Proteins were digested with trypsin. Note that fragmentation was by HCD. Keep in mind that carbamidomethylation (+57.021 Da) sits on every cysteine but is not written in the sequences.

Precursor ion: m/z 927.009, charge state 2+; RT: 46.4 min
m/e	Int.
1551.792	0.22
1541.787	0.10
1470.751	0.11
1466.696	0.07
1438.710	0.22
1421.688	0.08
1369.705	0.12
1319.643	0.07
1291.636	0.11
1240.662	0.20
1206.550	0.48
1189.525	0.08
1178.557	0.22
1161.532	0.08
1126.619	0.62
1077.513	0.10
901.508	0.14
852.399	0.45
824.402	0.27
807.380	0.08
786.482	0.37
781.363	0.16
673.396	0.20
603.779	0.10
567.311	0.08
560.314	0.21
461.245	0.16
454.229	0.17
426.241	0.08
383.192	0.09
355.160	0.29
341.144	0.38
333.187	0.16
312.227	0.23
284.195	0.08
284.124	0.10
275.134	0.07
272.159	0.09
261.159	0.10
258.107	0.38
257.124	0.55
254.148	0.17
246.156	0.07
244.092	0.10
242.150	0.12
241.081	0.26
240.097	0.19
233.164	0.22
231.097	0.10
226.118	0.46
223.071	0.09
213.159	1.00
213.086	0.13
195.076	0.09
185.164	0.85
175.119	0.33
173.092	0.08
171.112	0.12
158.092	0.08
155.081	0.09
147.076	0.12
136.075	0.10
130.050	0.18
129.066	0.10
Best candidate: VIVATENPQDIIVQSAR
Chance of being right: 0.99
Not ruled out: none in contention
Modifications: none
Elemental formula: C80H137N23O27
Theoretical neutral mass: 1852.0054 Da
Assignments:
158.09,y1-NH3
175.12,y1
185.16,a2
213.16,b2
246.16,y2
254.15,internal VAT-H2O
272.16,internal VAT
284.20,internal IVA
312.23,b3
333.19,y3
341.14,internal ENP
454.23,internal PQDI
461.25,y4
560.31,y5
567.31,internal PQDII
673.40,y6
786.48,y7
901.51,y8
1126.62,y10
1240.66,y11
1369.71,y12
1470.75,y13
1541.79,y14